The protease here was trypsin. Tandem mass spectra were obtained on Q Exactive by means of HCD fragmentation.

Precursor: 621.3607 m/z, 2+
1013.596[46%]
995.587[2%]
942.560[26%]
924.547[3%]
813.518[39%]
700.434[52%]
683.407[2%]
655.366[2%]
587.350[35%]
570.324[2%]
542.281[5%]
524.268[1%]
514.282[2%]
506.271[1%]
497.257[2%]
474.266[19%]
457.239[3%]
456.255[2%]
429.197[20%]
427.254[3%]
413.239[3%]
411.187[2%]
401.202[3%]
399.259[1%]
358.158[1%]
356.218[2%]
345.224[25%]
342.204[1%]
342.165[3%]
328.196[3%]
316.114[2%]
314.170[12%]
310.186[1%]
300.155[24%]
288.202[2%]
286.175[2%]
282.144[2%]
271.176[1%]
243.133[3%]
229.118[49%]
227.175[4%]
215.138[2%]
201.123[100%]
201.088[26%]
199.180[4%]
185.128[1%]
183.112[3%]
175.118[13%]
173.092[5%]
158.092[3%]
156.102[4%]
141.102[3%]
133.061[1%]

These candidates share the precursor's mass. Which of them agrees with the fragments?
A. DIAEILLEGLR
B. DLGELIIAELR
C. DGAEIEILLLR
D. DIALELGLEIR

A fits best. The b and y ions that match come to 14 for A, 4 for B, 2 for C and 11 for D.

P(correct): 0.99
Peak labels:
201.123 → a2+
700.434 → y6+
229.118 → b2+
1013.596 → y9+
813.518 → y7+
587.350 → y5+
942.560 → y8+
201.088 → int(AE)
345.224 → y3+
300.155 → b3+
429.197 → b4+
474.266 → y4+
175.118 → y1+
314.170 → int(IAE)
542.281 → b5+
173.092 → int(AE-CO)
227.175 → int(IL)
199.180 → int(IL-CO)
427.254 → int(IAEI)
401.202 → a4+
158.092 → y1-NH3+
457.239 → y4-NH3+
243.133 → int(EI)
328.196 → y3-NH3+
924.547 → y8-H2O+
413.239 → int(LLEG)
288.202 → y2+
570.324 → y5-NH3+
215.138 → int(EI-CO)
282.144 → b3-H2O+
356.218 → int(EIL)
683.407 → y6-NH3+
411.187 → b4-H2O+
995.587 → y9-H2O+
456.255 → y4-H2O+
655.366 → b6+
271.176 → y2-NH3+
185.128 → int(IA)
342.204 → y6-NH3++
524.268 → b5-H2O+